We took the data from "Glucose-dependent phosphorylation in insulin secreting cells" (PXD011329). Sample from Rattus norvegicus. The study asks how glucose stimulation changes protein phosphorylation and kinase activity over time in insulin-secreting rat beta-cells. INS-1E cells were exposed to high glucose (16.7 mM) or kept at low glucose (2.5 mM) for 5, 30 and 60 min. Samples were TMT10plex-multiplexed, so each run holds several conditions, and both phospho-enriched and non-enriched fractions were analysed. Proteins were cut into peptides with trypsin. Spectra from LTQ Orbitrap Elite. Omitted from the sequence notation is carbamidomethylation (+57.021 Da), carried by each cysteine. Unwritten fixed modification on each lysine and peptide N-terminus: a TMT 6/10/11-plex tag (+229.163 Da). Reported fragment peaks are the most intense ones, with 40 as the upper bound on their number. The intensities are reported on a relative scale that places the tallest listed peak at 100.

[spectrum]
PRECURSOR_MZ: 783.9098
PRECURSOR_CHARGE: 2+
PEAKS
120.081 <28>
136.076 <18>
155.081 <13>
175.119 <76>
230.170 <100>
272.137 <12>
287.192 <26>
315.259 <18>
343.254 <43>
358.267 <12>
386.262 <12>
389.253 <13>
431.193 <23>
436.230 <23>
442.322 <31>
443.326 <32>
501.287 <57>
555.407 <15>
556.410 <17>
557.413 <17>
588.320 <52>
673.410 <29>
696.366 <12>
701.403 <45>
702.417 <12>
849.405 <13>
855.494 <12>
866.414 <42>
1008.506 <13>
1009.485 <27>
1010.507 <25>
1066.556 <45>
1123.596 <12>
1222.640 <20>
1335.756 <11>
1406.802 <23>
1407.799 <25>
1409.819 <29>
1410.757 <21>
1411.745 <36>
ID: GVDSIPGFEFNR (prob. 99%)
Theoretical neutral mass: 1565.8041 Da; Mass error: +0.6 ppm; Explained intensity: 49%; Bonds covered: 7 of 11; From protein: Aminopeptidase B (Rnpep, O09175); Organism: Rattus norvegicus; Precursor neutral mass: 1565.805 Da; Order taken from the database: P6-E9, F10-N11
Peak annotations:
175.119: y_1
436.230: y_3
866.414: y_7
287.192: b_1
386.262: b_2
501.287: b_3
588.320: b_4
701.403: b_5
272.137: y_2-NH3
358.267: a_2
673.410: a_5
431.193: internal-PGFE
120.081: imm(F)
230.170: tag ion